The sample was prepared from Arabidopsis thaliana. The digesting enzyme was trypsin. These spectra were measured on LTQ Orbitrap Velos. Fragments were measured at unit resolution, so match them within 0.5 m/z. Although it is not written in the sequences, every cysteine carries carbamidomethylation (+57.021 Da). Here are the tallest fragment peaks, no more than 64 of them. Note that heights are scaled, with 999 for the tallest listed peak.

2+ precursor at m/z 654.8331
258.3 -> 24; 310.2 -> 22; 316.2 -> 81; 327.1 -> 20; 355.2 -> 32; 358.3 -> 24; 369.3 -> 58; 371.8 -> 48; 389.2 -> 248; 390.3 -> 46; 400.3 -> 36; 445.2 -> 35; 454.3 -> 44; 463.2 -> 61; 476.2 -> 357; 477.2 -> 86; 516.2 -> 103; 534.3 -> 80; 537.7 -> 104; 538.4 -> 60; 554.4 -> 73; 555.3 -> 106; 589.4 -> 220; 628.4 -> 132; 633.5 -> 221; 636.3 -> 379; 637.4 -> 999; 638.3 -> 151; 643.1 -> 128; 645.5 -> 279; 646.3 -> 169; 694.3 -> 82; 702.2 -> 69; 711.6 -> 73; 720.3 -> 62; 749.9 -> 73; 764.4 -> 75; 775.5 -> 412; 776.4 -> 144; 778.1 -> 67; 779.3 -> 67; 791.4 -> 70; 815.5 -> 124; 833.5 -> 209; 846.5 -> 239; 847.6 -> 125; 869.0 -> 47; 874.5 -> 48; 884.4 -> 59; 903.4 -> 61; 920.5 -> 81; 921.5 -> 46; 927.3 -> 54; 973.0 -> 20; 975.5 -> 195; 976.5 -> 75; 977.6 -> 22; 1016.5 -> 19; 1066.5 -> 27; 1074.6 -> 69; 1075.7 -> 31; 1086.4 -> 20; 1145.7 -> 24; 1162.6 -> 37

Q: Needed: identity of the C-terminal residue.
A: Lysine, i.e. K.

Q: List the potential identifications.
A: FSVEAWLSNQK
Reliability: near certain, 99%

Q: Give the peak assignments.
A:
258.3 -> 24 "y2-NH3"; 310.2 -> 22 "unknown"; 316.2 -> 81 "b3-H2O"; 327.1 -> 20 "unknown"; 355.2 -> 32 "unknown"; 358.3 -> 24 "unknown"; 369.3 -> 58 "unknown"; 371.8 -> 48 "unknown"; 389.2 -> 248 "y3"; 390.3 -> 46 "y3 13C"; 400.3 -> 36 "unknown"; 445.2 -> 35 "b4-H2O"; 454.3 -> 44 "unknown"; 463.2 -> 61 "b4"; 476.2 -> 357 "y4"; 477.2 -> 86 "y4 13C"; 516.2 -> 103 "b5-H2O"; 534.3 -> 80 "b5"; 537.7 -> 104 "y9++"; 538.4 -> 60 "unknown"; 554.4 -> 73 "unknown"; 555.3 -> 106 "unknown"; 589.4 -> 220 "y5"; 628.4 -> 132 "unknown"; 633.5 -> 221 "unknown"; 636.3 -> 379 "unknown"; 637.4 -> 999 "unknown"; 638.3 -> 151 "unknown"; 643.1 -> 128 "unknown"; 645.5 -> 279 "unknown"; 646.3 -> 169 "unknown"; 694.3 -> 82 "unknown"; 702.2 -> 69 "unknown"; 711.6 -> 73 "unknown"; 720.3 -> 62 "b6"; 749.9 -> 73 "unknown"; 764.4 -> 75 "unknown"; 775.5 -> 412 "y6"; 776.4 -> 144 "y6 13C"; 778.1 -> 67 "unknown"; 779.3 -> 67 "unknown"; 791.4 -> 70 "unknown"; 815.5 -> 124 "b7-H2O"; 833.5 -> 209 "b7"; 846.5 -> 239 "y7"; 847.6 -> 125 "y7 13C"; 869.0 -> 47 "unknown"; 874.5 -> 48 "unknown"; 884.4 -> 59 "unknown"; 903.4 -> 61 "unknown"; 920.5 -> 81 "b8"; 921.5 -> 46 "b8 13C"; 927.3 -> 54 "unknown"; 973.0 -> 20 "unknown"; 975.5 -> 195 "y8"; 976.5 -> 75 "y8 13C"; 977.6 -> 22 "unknown"; 1016.5 -> 19 "b9-H2O"; 1066.5 -> 27 "unknown"; 1074.6 -> 69 "y9"; 1075.7 -> 31 "y9 13C"; 1086.4 -> 20 "unknown"; 1145.7 -> 24 "unknown"; 1162.6 -> 37 "b10"

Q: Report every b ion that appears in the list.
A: b4, b5, b6, b7, b8 and b10.